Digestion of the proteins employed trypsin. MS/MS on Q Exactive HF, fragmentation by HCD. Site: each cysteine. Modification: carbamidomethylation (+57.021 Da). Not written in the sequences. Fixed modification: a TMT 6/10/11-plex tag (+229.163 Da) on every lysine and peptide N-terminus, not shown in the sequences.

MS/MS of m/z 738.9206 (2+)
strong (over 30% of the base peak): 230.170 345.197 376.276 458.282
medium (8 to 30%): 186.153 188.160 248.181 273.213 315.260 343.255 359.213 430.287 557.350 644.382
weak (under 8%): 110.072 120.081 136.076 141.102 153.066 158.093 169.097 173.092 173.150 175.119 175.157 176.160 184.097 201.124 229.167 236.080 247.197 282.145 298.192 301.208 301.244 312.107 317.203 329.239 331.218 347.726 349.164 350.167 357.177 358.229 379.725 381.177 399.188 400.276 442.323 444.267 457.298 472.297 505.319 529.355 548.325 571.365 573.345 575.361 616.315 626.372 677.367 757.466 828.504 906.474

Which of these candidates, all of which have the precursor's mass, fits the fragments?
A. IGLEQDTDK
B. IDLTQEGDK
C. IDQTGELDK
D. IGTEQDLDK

Best fit: B
Looking at matched b and y ions, we get 3 for A, 7 for B, 3 for C and 3 for D.

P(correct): 0.99
Interpreted peaks:
intact tag	230.170
b2	458.282
y1	376.276
a2	430.287
a1	315.260
b1	343.255
y3	548.325
b3	571.365
y6	906.474
y4	677.367